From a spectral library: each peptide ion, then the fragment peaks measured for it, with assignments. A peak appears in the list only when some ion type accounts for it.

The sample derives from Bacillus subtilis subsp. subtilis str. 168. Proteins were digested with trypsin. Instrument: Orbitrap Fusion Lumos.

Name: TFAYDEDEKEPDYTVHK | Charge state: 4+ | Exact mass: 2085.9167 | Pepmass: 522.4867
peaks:
add_peak(120.08, 94) "imm. F"
add_peak(136.08, 265) "imm. Y"
add_peak(207.11, 353) "int(AY-CO)"
add_peak(221.13, 999) "a2"
add_peak(235.11, 85) "int(AY)"
add_peak(249.12, 301) "b2"
add_peak(279.10, 66) "int(YD)"
add_peak(284.17, 75) "y2"
add_peak(320.16, 54) "b3"
add_peak(324.18, 114) "y5++"
add_peak(350.13, 74) "int(AYD)"
add_peak(383.24, 58) "y3"
add_peak(430.22, 131) "y7++"
add_peak(484.29, 52) "y4"
add_peak(517.98, 82) "parent-H2O++++"
add_peak(589.93, 230) "y14+++"
add_peak(613.61, 630) "y15+++"
add_peak(623.31, 56) "y10++"
add_peak(647.35, 68) "y5"
add_peak(745.34, 149) "y12++"
add_peak(793.85, 57) "y13-H2O++"
add_peak(802.86, 520) "y13++"
add_peak(859.43, 141) "y7"
add_peak(884.39, 66) "y14++"
P(correct): 99%